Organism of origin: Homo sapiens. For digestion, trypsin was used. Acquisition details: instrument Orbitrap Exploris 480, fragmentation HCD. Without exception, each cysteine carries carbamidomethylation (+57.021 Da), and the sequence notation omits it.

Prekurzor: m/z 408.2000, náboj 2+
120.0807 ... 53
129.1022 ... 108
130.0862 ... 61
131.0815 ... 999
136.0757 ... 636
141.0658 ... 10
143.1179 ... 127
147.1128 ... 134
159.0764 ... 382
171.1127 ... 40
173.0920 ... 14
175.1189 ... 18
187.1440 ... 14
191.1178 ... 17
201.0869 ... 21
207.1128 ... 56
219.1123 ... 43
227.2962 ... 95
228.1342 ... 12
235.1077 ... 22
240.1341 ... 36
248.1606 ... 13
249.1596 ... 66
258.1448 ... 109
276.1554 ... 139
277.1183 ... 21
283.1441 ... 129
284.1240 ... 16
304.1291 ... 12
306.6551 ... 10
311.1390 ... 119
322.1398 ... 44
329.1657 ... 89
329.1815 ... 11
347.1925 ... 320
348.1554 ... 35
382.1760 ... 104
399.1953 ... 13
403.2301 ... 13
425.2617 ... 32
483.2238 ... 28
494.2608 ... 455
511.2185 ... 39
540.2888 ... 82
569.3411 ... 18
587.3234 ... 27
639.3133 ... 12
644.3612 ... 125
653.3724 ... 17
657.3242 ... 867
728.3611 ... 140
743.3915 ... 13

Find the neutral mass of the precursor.
Mass (neutral) 814.385 Da, computed as (m/z − 1.00728) × 2.

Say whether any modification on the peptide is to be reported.
No modification to report.

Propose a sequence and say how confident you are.
SAYFAEK - 99%

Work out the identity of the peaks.
147.1128 [y1]; 276.1554 [y2]; 347.1925 [y3]; 494.2608 [y4]; 657.3242 [y5]; 329.1657 [y5 2+]; 728.3611 [y6]; 159.0764 [b2]; 322.1398 [b3]; 129.1022 [y1-H2O]; 130.0862 [y1-NH3]; 258.1448 [y2-H2O]; 329.1815 [y3-H2O]; 639.3133 [y5-H2O]; 141.0658 [b2-H2O]; 304.1291 [b3-H2O]; 131.0815 [a2]; 399.1953 [precursor-H2O 2+]; 173.0920 [internal AE-CO]; 191.1178 [internal FA-CO]; 201.0869 [internal AE]; 207.1128 [internal AY-CO]; 219.1123 [internal FA]; 235.1077 [internal AY]; 283.1441 [internal YF-CO]; 311.1390 [internal YF]; 348.1554 [internal FAE]; 382.1760 [internal AYF]; 511.2185 [internal YFAE]; 120.0807 [F immonium]; 136.0757 [Y immonium]